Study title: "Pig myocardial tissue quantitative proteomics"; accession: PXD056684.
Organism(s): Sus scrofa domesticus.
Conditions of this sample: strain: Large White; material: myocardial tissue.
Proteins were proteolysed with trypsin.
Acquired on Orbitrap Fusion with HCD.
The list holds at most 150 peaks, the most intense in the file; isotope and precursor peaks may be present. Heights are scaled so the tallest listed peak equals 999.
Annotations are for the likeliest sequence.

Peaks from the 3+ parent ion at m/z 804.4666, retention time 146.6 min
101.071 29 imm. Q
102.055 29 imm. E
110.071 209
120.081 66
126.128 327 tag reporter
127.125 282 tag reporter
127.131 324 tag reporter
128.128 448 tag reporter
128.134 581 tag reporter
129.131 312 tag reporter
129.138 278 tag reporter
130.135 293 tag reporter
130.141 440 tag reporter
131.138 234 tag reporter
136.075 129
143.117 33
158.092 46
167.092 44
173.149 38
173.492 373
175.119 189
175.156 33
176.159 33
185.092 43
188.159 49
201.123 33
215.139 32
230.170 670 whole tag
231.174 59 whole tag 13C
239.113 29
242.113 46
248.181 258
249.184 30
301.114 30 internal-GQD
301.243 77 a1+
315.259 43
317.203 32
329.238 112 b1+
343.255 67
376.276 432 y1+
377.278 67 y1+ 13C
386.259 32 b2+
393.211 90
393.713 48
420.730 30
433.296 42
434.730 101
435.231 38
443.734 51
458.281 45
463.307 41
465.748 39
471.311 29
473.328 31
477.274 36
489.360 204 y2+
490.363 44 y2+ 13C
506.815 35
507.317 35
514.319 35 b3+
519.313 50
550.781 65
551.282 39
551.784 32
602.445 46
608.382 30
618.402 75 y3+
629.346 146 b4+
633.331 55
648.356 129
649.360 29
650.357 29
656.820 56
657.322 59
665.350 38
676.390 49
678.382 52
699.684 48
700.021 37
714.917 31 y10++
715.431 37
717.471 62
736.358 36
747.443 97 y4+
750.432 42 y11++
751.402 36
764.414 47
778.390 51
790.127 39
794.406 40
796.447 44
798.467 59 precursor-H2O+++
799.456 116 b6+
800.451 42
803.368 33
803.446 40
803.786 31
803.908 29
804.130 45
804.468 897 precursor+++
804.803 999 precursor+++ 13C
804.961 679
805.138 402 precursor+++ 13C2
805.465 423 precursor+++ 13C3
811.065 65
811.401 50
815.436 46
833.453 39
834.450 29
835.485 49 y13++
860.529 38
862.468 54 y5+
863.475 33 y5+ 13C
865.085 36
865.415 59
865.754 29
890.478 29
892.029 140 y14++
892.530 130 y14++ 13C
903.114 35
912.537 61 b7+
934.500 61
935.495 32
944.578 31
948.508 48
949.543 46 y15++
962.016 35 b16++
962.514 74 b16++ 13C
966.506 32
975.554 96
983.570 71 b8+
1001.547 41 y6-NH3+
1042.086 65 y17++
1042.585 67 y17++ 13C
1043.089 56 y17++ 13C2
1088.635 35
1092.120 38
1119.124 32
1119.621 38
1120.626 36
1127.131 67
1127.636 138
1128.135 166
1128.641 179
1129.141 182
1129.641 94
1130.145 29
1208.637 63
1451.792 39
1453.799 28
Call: (+229.16)-VGQDLGIAPTVIRDEELK(+229.16) [secure]
PTMs: a TMT 6/10/11-plex tag on the N-terminus and a TMT 6/10/11-plex tag on K18; Theoretical neutral mass: 2410.3837 Da; Error: -2.4 ppm; Backbone bonds with an ion: 13 of 17; Precursor neutral mass: 2410.378 Da
Probable second peptide in the scan: (+229.16)-SANYVTTLEILR [z=2] - 175.119: y1+ | 665.350: b4+ | 764.414: b5+ | 944.578: y8+ | 966.506: b7+ | 1208.637: b9+